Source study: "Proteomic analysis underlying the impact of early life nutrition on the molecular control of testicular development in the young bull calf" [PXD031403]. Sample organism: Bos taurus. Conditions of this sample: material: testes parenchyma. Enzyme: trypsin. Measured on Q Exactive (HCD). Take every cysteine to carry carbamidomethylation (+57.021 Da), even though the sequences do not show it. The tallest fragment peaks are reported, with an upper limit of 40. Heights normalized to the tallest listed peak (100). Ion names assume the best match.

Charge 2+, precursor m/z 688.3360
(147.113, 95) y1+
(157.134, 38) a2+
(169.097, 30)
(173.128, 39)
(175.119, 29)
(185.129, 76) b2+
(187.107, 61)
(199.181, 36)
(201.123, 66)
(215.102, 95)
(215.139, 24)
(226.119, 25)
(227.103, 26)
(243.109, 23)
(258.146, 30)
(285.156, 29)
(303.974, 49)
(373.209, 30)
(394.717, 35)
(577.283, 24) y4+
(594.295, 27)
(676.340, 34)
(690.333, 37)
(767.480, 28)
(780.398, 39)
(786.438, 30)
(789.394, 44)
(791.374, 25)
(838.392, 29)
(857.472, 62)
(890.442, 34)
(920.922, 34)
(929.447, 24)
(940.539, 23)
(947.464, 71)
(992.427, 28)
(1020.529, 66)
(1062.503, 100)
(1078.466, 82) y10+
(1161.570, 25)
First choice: ALISGGENGPWM(ox)K - 0.90
Chemical formula: C60H94N16O19S | Mass error: -2.0 ppm | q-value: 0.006 | Protein match: Acyl-CoA dehydrogenase family member 10 (LOC511425, A0AAA9TJ26) | Position in protein: 144-156 | Species: Bos taurus | Stretches of unproven order: A1-L2, S4-G9, P10-M12